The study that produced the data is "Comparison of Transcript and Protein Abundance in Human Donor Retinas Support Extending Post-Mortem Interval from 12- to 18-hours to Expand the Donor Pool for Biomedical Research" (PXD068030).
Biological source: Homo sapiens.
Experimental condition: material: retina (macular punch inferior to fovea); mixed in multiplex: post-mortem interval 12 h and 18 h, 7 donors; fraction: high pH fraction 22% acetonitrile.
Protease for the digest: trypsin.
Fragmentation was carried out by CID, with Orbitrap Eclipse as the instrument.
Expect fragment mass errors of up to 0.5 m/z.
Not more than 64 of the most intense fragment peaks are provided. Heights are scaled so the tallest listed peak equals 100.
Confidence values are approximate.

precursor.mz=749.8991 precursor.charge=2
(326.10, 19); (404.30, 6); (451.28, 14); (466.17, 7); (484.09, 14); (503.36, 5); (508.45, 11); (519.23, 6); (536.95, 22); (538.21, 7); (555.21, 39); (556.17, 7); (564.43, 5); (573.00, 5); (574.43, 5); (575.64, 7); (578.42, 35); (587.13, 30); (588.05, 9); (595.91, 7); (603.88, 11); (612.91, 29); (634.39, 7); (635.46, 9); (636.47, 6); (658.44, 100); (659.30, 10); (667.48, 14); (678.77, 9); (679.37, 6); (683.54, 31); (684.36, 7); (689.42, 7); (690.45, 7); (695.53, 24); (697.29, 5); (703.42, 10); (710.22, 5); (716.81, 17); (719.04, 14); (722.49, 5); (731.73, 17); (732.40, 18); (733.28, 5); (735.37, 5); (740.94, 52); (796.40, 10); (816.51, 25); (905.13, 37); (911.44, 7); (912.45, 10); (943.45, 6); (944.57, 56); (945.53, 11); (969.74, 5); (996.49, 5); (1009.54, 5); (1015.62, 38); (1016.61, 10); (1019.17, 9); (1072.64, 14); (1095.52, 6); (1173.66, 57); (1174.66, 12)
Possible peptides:
1) [+304.2071]-VVAELQAGTC[+57.0215]F: 0.99
Error: +1.0 ppm
Matched intensity: 40%
Backbone bonds with an ion: 9 of 10
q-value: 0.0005
Source protein: 4-trimethylaminobutyraldehyde dehydrogenase (ALDH9A1, P49189)
Peptide ends: one end was not made by the enzyme
Residues the ladder does not order: C10-F11
Labelled peaks:
m/z 326.10: y2
m/z 484.09: y4
m/z 555.21: y5
m/z 796.40: y7
m/z 996.49: y9
m/z 1095.52: y10
m/z 404.30: b1
m/z 503.36: b2
m/z 574.43: b3
m/z 703.42: b4
m/z 816.51: b5
m/z 944.57: b6
m/z 1015.62: b7
m/z 1072.64: b8
m/z 1173.66: b9
m/z 466.17: y4-H2O
m/z 740.94: precursor-H2O++
m/z 556.17: y5 M+1
m/z 945.53: b6 M+1
m/z 1016.61: b7 M+1
m/z 1174.66: b9 M+1